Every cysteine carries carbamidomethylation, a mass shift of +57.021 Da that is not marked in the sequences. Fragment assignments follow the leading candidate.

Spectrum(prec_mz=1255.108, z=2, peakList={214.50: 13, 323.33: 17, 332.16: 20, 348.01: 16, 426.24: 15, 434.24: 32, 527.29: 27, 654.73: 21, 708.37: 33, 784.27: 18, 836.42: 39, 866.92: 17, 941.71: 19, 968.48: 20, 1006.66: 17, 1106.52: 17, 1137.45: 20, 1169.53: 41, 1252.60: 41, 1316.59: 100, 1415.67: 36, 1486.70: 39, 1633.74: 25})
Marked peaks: 332.16 (b3-H2O), 426.24 (int. PLSQ), 708.37 (y6), 836.42 (y8), 1169.53 (y11), 1252.60 (y12-CH4SO), 1316.59 (y12), 1415.67 (y13), 1486.70 (y14)
Possible identities: {"YSVPLSQTFAVFADM(+15.99)GAGFQTQK": 0.90}
PTMs: oxidation on M15
Theoretical neutral mass: 2508.1995 Da
Share of listed intensity explained: 57%
Backbone bonds with an ion: 6 of 22
Residues the ladder does not order: Y1-F9, A13-M15, G16-A17, G18-K23

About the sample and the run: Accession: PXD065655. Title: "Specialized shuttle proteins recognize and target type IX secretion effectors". Sample from Flavobacterium johnsoniae. Experimental condition: strain: CJ1827 (streptomycin-resistant derivative of ATCC 17061); material: cell lysate; medium: Casitone Yeast Extract (CYE); extract: anti-GFP co-immunoprecipitation after DSSO cross-linking. Cleaved with trypsin. Note that the instrument was Q Exactive Plus. Fragment peaks have been charge-reduced to 1+ wherever their charge could be determined.